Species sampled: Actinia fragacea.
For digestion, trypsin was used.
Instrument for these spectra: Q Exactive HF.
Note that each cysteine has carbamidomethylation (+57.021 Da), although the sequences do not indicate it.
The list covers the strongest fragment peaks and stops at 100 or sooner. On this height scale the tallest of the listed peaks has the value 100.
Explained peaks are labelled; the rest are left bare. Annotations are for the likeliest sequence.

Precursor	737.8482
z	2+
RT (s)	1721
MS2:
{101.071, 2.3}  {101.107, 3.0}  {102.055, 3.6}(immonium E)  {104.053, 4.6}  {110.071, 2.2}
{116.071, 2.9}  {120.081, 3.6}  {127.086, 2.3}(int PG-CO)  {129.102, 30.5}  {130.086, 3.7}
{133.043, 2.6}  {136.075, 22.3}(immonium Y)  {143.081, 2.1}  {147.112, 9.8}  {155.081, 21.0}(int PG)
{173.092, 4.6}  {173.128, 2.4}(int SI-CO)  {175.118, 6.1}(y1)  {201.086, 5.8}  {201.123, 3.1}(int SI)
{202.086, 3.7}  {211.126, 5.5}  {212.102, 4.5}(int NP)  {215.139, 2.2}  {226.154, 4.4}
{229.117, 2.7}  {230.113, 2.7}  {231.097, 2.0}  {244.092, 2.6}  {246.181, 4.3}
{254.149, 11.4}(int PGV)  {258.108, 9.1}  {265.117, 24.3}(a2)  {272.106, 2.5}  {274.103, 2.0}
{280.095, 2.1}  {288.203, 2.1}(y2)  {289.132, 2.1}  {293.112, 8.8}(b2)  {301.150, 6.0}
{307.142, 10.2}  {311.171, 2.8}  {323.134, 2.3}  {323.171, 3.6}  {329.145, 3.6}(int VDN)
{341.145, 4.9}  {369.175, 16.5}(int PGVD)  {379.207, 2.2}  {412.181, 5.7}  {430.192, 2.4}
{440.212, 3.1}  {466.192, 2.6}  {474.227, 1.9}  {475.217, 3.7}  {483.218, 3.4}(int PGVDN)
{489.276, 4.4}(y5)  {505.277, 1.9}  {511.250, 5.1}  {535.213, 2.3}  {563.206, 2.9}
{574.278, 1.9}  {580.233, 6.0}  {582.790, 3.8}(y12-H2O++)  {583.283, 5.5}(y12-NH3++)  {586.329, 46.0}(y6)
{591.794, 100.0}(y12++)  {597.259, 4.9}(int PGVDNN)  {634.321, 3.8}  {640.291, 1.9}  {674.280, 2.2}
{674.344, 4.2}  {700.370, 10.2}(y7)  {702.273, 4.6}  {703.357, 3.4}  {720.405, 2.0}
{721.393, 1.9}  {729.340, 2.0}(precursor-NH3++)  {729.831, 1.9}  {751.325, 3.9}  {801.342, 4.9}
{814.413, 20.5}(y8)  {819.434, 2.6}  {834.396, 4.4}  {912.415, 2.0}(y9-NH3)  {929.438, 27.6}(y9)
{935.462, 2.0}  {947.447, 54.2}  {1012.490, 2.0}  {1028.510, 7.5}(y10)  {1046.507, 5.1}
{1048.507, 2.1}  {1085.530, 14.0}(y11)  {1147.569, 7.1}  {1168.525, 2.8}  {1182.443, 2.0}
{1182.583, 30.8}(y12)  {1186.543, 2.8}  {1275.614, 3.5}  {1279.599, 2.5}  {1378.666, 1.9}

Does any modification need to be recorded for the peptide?
None.

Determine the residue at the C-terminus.
Arginine [R].

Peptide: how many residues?
14 amino acid residues.

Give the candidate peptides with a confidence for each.
1. YEPGVDNNPGGSIR - 99%

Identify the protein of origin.
Uncharacterized protein LOC116289639 (LOC116289639, A0A6P8HA47, Actinia tenebrosa), residues 2533 to 2546.

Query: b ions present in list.
b2.

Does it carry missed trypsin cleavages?
The peptide contains none.

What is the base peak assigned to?
The peak at m/z 591.794 is y12++: the last 12 residues (PGVDNNPGGSIR), charge 2+.